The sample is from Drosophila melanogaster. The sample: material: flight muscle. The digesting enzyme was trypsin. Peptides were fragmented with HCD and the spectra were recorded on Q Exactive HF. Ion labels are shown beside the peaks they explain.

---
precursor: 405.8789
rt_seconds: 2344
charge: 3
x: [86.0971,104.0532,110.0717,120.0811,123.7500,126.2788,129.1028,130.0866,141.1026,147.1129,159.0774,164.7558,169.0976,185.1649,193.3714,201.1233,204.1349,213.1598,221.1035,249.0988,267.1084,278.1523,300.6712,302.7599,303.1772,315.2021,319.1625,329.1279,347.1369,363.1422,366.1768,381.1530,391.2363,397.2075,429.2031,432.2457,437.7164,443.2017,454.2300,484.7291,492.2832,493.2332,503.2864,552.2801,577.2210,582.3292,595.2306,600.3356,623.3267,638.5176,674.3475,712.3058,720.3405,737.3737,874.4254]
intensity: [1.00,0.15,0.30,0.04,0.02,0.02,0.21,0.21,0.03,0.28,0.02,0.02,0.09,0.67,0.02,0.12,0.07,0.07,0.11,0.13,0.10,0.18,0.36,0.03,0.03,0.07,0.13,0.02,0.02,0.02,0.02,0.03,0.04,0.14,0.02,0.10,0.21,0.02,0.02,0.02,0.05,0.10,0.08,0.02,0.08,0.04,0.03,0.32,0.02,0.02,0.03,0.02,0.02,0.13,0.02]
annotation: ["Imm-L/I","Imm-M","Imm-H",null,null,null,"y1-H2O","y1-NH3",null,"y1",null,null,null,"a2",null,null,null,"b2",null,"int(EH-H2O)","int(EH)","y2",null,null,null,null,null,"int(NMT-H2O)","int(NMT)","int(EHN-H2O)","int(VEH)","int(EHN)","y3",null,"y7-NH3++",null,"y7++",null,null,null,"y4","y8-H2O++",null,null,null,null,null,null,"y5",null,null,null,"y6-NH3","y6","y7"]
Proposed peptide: LVEHNMTLMK
Posterior probability: 99%
Formula: C52H90N14O15S2; Theoretical neutral mass: 1214.6152 Da; Error: -0.2 ppm; Intensity explained: 65%; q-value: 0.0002; Protein's organism: Drosophila melanogaster